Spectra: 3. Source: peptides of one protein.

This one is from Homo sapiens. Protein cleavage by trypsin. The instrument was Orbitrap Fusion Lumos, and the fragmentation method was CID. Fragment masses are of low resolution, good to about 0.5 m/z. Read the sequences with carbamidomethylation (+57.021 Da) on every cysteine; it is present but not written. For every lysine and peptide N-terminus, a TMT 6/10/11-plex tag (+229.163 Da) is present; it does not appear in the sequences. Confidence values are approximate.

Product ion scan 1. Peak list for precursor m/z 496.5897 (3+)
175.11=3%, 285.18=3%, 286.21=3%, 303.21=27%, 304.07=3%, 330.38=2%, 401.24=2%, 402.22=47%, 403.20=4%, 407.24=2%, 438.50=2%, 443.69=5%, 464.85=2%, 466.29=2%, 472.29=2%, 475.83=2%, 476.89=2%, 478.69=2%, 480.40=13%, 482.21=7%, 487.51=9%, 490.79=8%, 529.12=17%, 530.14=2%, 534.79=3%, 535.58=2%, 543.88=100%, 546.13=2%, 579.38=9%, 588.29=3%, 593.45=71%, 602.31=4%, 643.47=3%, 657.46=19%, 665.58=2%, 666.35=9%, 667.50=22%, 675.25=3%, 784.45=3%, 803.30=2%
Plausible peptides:
- GDWSQRPEQR [0.99]
Matched peaks:
- 175.11: y(1)
- 285.18: y(2)-H2O
- 303.21: y(2)
- 402.22: b(2) or b(5)++
- 480.40: b(6)++
- 490.79: precursor-H2O+++
- 529.12: y(4) or b(7)++
- 534.79: y(8)-H2O++
- 543.88: y(8)++
- 588.29: b(3)
- 593.45: b(8)++
- 657.46: b(9)++
- 675.25: b(4)
- 803.30: b(5)

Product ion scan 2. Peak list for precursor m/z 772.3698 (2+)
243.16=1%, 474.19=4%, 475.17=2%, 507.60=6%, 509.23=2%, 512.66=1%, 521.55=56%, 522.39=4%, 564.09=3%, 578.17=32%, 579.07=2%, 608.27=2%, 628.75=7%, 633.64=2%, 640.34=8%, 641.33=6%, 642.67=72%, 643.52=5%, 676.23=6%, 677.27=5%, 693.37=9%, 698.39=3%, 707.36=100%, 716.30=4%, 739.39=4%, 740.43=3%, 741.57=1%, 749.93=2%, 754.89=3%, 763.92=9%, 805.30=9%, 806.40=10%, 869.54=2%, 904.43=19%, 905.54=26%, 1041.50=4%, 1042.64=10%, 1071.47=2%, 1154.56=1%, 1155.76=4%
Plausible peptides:
- EDSDEVHLEEL [0.99]
Matched peaks:
- 243.16: y(2)-H2O
- 474.19: b(2)
- 521.55: b(7)++
- 578.17: b(8)++
- 640.34: y(5)
- 642.67: b(9)++
- 676.23: b(4)
- 739.39: y(6)
- 805.30: b(5)
- 904.43: b(6)
- 1041.50: b(7)
- 1154.56: b(8)

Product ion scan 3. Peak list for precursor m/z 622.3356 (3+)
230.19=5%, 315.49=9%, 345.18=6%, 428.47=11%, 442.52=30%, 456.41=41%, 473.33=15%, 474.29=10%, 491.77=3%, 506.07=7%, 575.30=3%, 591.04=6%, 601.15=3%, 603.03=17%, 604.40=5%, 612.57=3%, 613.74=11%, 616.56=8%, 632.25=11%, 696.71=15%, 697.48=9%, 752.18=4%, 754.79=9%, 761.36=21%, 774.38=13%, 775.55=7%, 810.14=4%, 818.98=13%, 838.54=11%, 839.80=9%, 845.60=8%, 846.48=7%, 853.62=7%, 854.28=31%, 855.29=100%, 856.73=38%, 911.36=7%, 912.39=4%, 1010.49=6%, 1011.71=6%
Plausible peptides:
- DEEGGGHVPERPK [0.99]
Matched peaks:
- 315.49: y(3)++
- 345.18: b(1)
- 428.47: y(5)++
- 456.41: b(7)++
- 473.33: y(2)
- 616.56: precursor-H2O+++
- 632.25: y(10)++ or a(4)
- 696.71: y(11)++ or b(11)++
- 761.36: y(12)++
- 774.38: b(6)
- 775.55: b(6) iso1
- 838.54: y(5)-NH3
- 911.36: b(7)
- 912.39: b(7) iso1
- 1010.49: b(8)

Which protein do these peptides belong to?
Lymphocyte-specific protein 1 (LSP1, P33241).

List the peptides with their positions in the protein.
DEEGGGHVPERPK (48-60), GDWSQRPEQR (82-91), EDSDEVHLEEL (128-138).

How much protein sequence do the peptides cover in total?
34 of the 339 residues, or 10%.